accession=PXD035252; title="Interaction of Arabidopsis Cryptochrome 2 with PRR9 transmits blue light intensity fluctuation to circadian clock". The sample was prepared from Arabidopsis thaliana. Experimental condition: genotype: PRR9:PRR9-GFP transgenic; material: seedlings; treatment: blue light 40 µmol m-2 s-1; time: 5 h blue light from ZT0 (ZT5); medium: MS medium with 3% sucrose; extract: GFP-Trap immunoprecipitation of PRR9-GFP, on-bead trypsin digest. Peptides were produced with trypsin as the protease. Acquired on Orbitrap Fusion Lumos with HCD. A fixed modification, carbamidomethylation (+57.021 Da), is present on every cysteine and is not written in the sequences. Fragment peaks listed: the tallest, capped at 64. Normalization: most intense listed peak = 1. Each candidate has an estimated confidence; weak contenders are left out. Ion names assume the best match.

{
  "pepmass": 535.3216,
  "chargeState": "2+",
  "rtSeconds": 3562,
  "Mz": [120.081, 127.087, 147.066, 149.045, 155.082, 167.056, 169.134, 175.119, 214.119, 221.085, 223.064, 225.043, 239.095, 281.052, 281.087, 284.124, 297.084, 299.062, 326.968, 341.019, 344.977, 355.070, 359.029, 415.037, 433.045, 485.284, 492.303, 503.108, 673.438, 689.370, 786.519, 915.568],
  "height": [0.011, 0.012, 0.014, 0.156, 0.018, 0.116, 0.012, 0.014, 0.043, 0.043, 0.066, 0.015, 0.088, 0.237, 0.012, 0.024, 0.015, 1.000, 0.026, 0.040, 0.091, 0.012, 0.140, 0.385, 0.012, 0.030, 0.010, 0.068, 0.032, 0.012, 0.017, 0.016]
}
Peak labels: y_1 175.12; y_6 673.44; y_7 786.52; y_8 915.57; b_2 155.08; b_3 284.12; a_2 127.09
First choice: GPELGLSLKR, 65%
Precursor neutral mass: 1068.629 Da